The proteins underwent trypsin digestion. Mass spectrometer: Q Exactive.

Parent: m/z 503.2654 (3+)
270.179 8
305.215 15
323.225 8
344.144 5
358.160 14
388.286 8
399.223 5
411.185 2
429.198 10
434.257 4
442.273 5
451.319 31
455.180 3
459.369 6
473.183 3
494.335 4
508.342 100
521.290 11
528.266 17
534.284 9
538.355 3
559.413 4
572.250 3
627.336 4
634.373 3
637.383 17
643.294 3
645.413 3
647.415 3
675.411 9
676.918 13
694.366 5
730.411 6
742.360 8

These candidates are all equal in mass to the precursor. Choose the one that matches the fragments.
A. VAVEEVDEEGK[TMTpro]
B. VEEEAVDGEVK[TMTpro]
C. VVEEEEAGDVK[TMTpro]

VAVEEVDEEGK[TMTpro], option A.

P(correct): 0.99
Peak labels: 451.319 -> y1, 508.342 -> y2, 637.383 -> y3, 270.179 -> b3, 399.223 -> b4, 528.266 -> b5, 627.336 -> b6, 742.360 -> b7, 344.144 -> int. EVD, 358.160 -> int. VEE, 429.198 -> int. AVEE, 305.215 -> intact tag